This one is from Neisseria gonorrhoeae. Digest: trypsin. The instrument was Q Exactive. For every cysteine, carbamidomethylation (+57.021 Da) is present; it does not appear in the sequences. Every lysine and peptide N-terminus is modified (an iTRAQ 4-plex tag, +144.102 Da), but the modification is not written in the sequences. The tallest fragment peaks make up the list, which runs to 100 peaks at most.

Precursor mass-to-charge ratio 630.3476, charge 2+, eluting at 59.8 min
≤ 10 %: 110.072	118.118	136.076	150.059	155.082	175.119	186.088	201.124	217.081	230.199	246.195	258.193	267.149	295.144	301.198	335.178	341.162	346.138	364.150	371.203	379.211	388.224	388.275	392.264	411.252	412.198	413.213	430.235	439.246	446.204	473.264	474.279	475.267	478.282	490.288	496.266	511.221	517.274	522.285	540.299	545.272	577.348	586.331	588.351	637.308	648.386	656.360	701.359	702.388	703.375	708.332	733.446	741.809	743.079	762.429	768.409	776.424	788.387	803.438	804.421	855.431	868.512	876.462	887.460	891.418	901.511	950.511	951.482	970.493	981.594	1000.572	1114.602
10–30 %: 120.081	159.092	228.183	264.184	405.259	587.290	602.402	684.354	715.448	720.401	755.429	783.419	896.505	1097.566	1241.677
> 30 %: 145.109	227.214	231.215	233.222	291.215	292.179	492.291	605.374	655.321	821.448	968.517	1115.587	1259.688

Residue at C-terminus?
Lysine, symbol K.

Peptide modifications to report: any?
No reportable modification.

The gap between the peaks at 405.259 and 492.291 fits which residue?
They sit 87.032 apart, and that matches serine (S) (residue mass 87.032).

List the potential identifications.
FFTDLSNK [very high]

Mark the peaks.
p+: 1259.69
cleaved tag: 145.11
y4+: 605.37
b4+: 655.32
y3+: 492.29
y7+: 968.52
y1+: 291.22
y6+: 821.45
b1+: 292.18
y2+: 405.26
y5+: 720.40
a1+: 264.18
immonium F: 120.08
b3-H2O+: 522.29
b5+: 768.41
b2+: 439.25
y3-H2O+: 474.28
b4-H2O+: 637.31
y6-NH3+: 804.42
internal-FTD: 364.15
y3-NH3+: 475.27
b3+: 540.30
y7-H2O+: 950.51
y4-NH3+: 588.35
a2+: 411.25
internal-FTD-H2O: 346.14
y5-H2O+: 702.39
y5-NH3+: 703.38
y6-H2O+: 803.44
b6+: 855.43

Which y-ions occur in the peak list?
y1, y2, y3, y4, y5, y6 and y7.

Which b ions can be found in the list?
b1, b2, b3, b4, b5 and b6.